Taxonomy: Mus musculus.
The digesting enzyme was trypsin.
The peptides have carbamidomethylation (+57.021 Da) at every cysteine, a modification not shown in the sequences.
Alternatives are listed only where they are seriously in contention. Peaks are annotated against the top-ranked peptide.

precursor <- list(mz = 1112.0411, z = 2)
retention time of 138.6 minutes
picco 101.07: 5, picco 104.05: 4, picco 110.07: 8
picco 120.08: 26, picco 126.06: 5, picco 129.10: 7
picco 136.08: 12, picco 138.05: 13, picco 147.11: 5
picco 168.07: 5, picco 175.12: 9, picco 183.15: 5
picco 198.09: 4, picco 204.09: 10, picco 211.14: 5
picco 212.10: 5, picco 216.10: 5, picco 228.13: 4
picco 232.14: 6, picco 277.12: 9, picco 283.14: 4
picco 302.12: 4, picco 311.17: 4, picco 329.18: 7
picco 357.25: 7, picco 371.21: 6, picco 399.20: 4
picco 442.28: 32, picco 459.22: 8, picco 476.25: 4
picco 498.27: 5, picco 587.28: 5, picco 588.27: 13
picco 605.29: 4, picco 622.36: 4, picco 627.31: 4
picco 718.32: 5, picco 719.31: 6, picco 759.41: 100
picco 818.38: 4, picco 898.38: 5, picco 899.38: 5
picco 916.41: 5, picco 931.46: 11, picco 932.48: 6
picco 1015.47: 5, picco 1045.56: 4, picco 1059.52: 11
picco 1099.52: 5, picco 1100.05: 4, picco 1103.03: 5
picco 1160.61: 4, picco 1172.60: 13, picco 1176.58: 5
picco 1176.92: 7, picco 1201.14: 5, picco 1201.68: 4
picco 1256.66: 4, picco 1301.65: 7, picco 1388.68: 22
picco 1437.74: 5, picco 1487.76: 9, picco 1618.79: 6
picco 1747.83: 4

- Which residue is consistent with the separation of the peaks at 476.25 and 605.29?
  A difference of 129.04 is observed; it matches glutamate (E), residue mass 129.04.

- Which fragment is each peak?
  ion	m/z
y1 +R	175.12
y2 +G	232.14
y4 +PL	442.28
y7 +PGY	759.41
y9 +GD	931.46
y10 +Q	1059.52
y11 +L	1172.60
y12 +E	1301.65
y13 +S	1388.68
y14 +V	1487.76
y15 +M	1618.79
y16 +E	1747.83
b2 +QS	216.10
b3 +L	329.18
b4 +F	476.25
b5 +E	605.29
b2-H2O	198.09
b3-H2O	311.17
b4-NH3	459.22
b5-H2O	587.28
b5-NH3	588.27
b6-H2O	718.32
b6-NH3	719.31
b7-NH3	818.38
a1	101.07
p-H2O++	1103.03
int. PL-CO	183.15
int. PL	211.14
int. FE	277.12
Imm-M	104.05
Imm-F	120.08
Imm-Y	136.08

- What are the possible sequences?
  QSLFEMVSELQGDPGYPLGR (secure, 99%)

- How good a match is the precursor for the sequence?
  The m/z calculates to 1112.0412, so the error is -0.1 ppm.